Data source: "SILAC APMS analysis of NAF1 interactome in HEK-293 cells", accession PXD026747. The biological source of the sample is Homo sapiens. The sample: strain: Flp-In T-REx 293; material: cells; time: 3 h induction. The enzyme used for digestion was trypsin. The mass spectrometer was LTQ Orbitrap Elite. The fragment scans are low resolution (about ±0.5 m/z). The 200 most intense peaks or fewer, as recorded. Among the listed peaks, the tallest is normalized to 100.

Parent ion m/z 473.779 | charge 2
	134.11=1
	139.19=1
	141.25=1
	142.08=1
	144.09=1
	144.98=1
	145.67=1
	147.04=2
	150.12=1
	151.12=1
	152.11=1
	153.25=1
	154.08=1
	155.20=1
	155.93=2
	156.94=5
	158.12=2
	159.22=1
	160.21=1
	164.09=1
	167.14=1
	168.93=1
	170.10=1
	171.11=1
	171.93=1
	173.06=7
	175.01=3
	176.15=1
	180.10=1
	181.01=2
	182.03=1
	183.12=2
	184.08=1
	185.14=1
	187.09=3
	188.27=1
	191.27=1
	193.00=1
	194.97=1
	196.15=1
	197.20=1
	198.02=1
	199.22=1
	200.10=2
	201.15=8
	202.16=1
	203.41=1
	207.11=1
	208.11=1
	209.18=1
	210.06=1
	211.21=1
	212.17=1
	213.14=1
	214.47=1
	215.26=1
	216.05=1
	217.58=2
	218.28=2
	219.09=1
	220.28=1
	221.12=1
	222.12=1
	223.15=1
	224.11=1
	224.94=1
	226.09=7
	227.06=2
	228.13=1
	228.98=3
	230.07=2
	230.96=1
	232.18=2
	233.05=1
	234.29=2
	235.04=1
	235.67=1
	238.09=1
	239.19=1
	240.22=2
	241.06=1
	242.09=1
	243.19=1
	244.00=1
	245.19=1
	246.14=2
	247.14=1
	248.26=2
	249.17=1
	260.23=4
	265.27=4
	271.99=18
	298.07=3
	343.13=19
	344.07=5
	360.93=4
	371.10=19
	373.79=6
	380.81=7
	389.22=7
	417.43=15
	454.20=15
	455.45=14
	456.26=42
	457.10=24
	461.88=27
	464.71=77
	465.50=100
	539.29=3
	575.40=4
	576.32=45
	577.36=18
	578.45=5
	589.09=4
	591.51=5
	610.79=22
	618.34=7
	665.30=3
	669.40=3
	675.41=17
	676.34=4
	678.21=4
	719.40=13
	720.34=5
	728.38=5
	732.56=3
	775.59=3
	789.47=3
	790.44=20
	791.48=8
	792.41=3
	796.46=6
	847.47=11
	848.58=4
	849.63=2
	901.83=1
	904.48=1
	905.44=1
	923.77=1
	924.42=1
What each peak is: 271.99 -> b3, 343.13 -> a4, 371.10 -> b4, 454.20 -> b5-H2O, 464.71 -> precursor-H2O²⁺, 576.32 -> y5, 577.36 -> y5 iso1, 675.41 -> y6, 676.34 -> y6 iso1, 790.44 -> y7, 791.48 -> y7 iso1, 796.46 -> b8, 847.47 -> y8, 848.58 -> y8 iso1
Plausible peptides:
* VGDVTPQVK[Label:2H(4)] (99%)
Mods: a SILAC label on K9 | Chemical formula: C41H67[2H]4N11O14 | Theoretical neutral mass: 945.5433 Da | Matched intensity: 37% | Backbone bonds with an ion: 5 of 8 | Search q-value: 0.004 | Protein match: Treacle protein (TCOF1, Q13428) | Protein positions: 245-253 | Organism: Homo sapiens | Precursor neutral mass: 945.543 Da | Residues whose order the peaks leave open: T5-V8